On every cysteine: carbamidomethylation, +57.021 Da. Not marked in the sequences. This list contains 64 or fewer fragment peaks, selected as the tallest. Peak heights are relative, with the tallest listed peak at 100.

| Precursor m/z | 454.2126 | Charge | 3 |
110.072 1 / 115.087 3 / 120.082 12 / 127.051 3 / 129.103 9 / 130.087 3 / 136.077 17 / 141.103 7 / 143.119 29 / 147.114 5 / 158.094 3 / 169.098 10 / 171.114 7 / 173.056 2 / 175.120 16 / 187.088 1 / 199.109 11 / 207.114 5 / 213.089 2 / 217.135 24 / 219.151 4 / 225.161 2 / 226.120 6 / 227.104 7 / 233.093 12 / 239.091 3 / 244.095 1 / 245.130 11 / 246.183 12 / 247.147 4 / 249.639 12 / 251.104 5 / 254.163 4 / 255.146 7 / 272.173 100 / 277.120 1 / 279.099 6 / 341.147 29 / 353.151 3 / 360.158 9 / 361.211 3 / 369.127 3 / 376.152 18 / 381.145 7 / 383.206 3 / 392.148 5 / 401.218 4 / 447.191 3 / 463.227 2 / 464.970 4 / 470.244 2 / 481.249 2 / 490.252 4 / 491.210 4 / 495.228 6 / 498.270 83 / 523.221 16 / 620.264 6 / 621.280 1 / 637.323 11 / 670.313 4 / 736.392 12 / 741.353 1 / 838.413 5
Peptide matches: {"YDPFPAGDPEPR": "almost certain"}
Modifications: none; Monoisotopic mass: 1359.6095 Da; Matched intensity: 72%; Backbone bonds with an ion: 9 of 11; From protein: Growth/differentiation factor 10 (GDF10, P55107); Location: 266-277; Protein's organism: Homo sapiens; Neutral mass: 1359.616 Da
Peak labels:
- Imm-F, 120.082
- Imm-Y, 136.077
- int(PA-CO), 141.103
- y1-NH3+, 158.094
- int(PA), 169.098
- int(GD), 173.056
- y1+, 175.120
- int(PE-CO), 199.109
- int(DP), 213.089
- int(PF-CO), 217.135
- int(PAG), 226.120
- int(PE), 227.104
- int(AGD), 244.095
- int(PF), 245.130
- y4++, 249.639
- a2+, 251.104
- y2-H2O+, 254.163
- y2-NH3+, 255.146
- y2+, 272.173
- b2+, 279.099
- int(PAGD), 341.147
- int(DPF), 360.158
- b3+, 376.152
- y3-H2O+, 383.206
- y3+, 401.218
- int(PFPAG), 470.244
- a4+, 495.228
- y4+, 498.270
- b4+, 523.221
- y6+, 670.313
- y7+, 741.353
- y8+, 838.413

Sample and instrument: The analysed material came from Homo sapiens. Digested with trypsin. Fragment ions were generated by HCD.